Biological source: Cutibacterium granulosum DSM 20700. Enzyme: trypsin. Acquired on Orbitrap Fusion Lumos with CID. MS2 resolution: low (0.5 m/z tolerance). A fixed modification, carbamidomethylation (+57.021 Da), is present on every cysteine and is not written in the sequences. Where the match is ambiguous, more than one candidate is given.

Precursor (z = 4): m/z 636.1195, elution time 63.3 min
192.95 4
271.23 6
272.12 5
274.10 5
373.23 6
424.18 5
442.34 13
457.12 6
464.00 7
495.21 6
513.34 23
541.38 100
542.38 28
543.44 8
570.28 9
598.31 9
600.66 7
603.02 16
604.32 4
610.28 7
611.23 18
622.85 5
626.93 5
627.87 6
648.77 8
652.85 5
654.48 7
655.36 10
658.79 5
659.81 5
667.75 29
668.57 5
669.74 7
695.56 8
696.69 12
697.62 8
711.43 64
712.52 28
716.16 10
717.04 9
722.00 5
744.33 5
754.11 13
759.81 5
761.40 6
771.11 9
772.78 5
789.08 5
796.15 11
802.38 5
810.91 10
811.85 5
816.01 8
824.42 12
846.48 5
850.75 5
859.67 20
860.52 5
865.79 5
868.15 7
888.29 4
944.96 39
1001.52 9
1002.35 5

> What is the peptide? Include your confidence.
GLVTAAGGPTSHTAILAAQIGIPAVVR
Conf.: 0.99

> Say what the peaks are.
y2 = 274.10 | y3 = 373.23 | y5 = 541.38 | y5^2+ = 271.23 | y6 = 654.48 | y7 = 711.43 | y8 = 824.42 | y14^2+ = 696.69 | b5 = 442.34 | b6 = 513.34 | b7 = 570.28 | b14^2+ = 611.23 | b15^2+ = 667.75 | b19^2+ = 859.67 | b21^2+ = 944.96 | b22^2+ = 1001.52 | y7 13C = 712.52

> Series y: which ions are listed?
y2, y3, y5, y6, y7, y8 and y14.